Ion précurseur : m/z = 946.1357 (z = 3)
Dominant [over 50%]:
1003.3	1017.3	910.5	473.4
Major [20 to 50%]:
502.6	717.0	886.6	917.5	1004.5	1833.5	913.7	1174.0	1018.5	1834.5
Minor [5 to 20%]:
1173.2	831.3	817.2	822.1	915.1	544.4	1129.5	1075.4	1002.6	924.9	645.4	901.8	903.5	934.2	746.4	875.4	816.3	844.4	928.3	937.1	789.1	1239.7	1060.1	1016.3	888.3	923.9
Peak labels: 473.4 [y2 +PK[+229.1629]], 544.4 [y3 +A], 645.4 [y4 +T], 746.4 [y5 +T], 502.6 [y7 2+ +PC[+57.0215]], 910.5 [y15 2+], 1060.1 [y18 2+ +LGE], 1239.7 [y21 2+ +PFD], 831.3 [b5], 888.3 [b6 +G], 1017.3 [b7 +E], 1833.5 [b15], 917.5 [b15 2+], 1003.3 [y7 or y17 2+], 1018.5 [b7 13C], 1834.5 [b15 13C]
Top hit: [+229.1629]-EPFDLGEPEQSNGGFPC[+57.0215]TTAPK[+229.1629]
Certainty: strong, 90%
PTMs: a TMT 6/10/11-plex tag on the N-terminus, carbamidomethylation on C17 and a TMT 6/10/11-plex tag on K22
Formula: C119[13C]8H192N28[15N]2O41S
Monoisotopic mass: 2835.3791 Da
Precursor mass error: +2.2 ppm
Explained intensity: 59%
Cleavages seen: 10 of 21
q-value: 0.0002
Order not fixed by the main ion series: P2-D4, P8-F15, P16-C17, P21-K22

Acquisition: Species: Homo sapiens. Sample details: run type: fraction series; material: hiPSC-derived pancreatic endocrine cells and adult pancreatic islets (mixed in TMT pool); extract: basic pH reversed-phase peptide fraction. Enzymatic digestion was performed using trypsin. Fragmentation was carried out by CID, with Orbitrap Fusion as the instrument. Fragment tolerance: 0.5 m/z.